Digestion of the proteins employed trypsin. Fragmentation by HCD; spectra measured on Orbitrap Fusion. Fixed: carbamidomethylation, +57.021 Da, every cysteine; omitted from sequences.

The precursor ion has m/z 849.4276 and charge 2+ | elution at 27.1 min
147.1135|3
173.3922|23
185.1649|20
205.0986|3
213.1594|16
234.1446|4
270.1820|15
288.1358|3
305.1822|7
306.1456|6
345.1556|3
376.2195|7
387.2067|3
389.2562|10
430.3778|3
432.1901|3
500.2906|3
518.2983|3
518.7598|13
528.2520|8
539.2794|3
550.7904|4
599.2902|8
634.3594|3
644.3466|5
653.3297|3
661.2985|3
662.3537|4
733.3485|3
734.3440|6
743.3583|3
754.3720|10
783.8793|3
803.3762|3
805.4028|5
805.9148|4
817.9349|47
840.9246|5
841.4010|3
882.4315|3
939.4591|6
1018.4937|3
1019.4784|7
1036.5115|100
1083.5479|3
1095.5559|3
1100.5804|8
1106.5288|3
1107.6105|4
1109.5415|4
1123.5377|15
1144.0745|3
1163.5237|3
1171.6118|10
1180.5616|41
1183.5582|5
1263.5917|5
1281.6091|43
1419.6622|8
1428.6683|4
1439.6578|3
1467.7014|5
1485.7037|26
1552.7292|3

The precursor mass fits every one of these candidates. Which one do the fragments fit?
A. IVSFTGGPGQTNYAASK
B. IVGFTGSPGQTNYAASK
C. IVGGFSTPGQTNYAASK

Choice B, IVGFTGSPGQTNYAASK. Ion matches (b and y): 15 for A, 21 for B and 17 for C.

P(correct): 99%
Interpreted peaks: y1 147.1135 | a2 185.1649 | GF internal 205.0986 | b2 213.1594 | y2 234.1446 | b3 270.1820 | GFT-H2O internal 288.1358 | y3 305.1822 | GFT internal 306.1456 | y4 376.2195 | b5-H2O 500.2906 | b5 518.2983 | y10²⁺ 518.7598 | y5 539.2794 | a7 634.3594 | b7-H2O 644.3466 | y6 653.3297 | PGQTNY internal 661.2985 | b7 662.3537 | y15-H2O²⁺ 734.3440 | y15²⁺ 743.3583 | y7 754.3720 | y16-H2O²⁺ 783.8793 | precursor-NH3²⁺ 840.9246 | y8 882.4315 | y9 939.4591 | y10-H2O 1018.4937 | y10-NH3 1019.4784 | y10 1036.5115 | y11-NH3 1106.5288 | y11 1123.5377 | y12-NH3 1163.5237 | y12 1180.5616 | y13-H2O 1263.5917 | y13 1281.6091 | y14 1428.6683 | y15-H2O 1467.7014 | y15 1485.7037